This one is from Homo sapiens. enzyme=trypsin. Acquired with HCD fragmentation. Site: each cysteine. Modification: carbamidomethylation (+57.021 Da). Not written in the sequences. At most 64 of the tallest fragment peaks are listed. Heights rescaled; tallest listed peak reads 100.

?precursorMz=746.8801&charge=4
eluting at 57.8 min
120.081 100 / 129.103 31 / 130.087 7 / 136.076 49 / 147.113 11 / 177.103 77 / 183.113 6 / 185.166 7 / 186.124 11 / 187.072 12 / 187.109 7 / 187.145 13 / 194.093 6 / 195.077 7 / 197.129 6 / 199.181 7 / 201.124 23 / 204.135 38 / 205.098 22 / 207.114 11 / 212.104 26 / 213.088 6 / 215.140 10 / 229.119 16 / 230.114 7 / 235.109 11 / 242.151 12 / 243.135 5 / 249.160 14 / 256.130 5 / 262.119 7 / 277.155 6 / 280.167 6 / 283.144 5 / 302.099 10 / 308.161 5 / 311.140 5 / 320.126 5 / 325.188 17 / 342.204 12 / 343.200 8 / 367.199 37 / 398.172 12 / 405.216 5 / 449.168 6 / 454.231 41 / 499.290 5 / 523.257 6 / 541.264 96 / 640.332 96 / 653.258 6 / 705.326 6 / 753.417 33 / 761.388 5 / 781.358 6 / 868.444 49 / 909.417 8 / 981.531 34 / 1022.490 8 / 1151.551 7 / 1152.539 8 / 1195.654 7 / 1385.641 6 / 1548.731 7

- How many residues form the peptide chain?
  Number of residues: 26.

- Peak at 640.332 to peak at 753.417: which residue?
  A residue mass of 113.084, that of leucine or isoleucine (L/I), matches the observed gap of 113.085.

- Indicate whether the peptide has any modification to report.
  Nope.

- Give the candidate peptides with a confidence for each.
  1. GFGEDFKQLESFYIQTLLDIVSSYGK, probability 99%

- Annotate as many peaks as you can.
    120.081 imm(F)
  129.103 y1-H2O+
  130.087 y1-NH3+
  136.076 imm(Y)
  147.113 y1+
  177.103 a2+
  186.124 y2-H2O+
  187.072 GE internal
  187.109 y2-NH3+
  187.145 TL-CO internal
  197.129 TL-H2O internal
  201.124 LD-CO internal
  204.135 y2+
  205.098 b2+
  207.114 SF-CO internal
  212.104 QT-H2O internal
  215.140 TL internal
  229.119 LD internal
  230.114 QT internal
  235.109 SF internal
  242.151 QL internal
  243.135 LE internal
  249.160 YI-CO internal
  262.119 b3+
  277.155 YI internal
  283.144 FY-CO internal
  302.099 GED internal
  311.140 FY internal
  325.188 IQT-H2O internal
  342.204 LLD internal
  343.200 IQT internal
  367.199 y3+
  398.172 SFY internal
  405.216 YIQ internal
  449.168 FGED internal
  454.231 y4+
  499.290 KQLE internal
  523.257 y5-H2O+
  541.264 y5+
  640.332 y6+
  653.258 b6+
  753.417 y7+
  781.358 b7+
  868.444 y8+
  909.417 b8+
  981.531 y9+
  1022.490 b9+
  1151.551 b10+
  1195.654 y11+
  1385.641 b12+